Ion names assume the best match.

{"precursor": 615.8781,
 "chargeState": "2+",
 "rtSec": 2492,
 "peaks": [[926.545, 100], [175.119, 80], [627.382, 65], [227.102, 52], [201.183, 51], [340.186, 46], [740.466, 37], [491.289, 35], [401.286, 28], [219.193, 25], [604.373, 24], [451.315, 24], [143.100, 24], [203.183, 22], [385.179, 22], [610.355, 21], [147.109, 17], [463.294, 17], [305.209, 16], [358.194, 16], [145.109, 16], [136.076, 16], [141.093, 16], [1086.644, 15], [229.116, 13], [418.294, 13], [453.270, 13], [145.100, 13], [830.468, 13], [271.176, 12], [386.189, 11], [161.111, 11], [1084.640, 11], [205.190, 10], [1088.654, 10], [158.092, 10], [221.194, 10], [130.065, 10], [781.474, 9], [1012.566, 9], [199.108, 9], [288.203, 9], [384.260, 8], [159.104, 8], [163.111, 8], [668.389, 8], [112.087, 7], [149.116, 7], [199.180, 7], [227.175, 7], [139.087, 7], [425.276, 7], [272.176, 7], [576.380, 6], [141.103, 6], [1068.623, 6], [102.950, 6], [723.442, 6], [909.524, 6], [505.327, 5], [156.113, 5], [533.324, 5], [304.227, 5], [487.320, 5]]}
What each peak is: y1+ +R = 175.119, y2+ +L = 288.203, y3+ +I = 401.286, y5+ +PE = 627.382, y6+ +L = 740.466, b1+ +(+304.21)-W = 491.289, b2+ +L = 604.373, b4+ +PE = 830.468, y1-NH3+ = 158.092, y2-NH3+ = 271.176, y3-NH3+ = 384.260, y5-NH3+ = 610.355, y6-NH3+ = 723.442, a1+ = 463.294, a2+ = 576.380, int. LPE = 340.186, int. LPEI = 453.270, imm(R-NH3) = 112.087
Ranked matches:
1. (+304.21)-WLPEILR: 99%
Modified residues: an iTRAQ 8-plex tag on the N-terminus | Calculated monoisotopic mass: 1229.7439 Da | Matched intensity: 39% | Measured neutral mass: 1229.742 Da | Residues whose order the peaks leave open: P3-E4

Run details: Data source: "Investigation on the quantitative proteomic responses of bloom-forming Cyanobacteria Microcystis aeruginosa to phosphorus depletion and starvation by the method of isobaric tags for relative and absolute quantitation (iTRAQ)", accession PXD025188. Sample organism: Microcystis aeruginosa. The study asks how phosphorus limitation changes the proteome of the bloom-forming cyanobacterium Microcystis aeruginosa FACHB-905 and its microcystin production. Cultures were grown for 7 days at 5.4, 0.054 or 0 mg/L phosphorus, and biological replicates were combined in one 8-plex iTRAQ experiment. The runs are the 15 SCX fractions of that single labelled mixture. Sample conditions: strain: FACHB-905; material: cells; medium: BG-11 with varied phosphorus; time: 7 days; mixed conditions: phosphorus 5.4 mg/L (2 replicates), 0.054 mg/L (3 replicates), 0 mg/L (3 replicates); fraction: SCX fraction 5. Proteins were digested with trypsin. Measured on Q Exactive HF (HCD).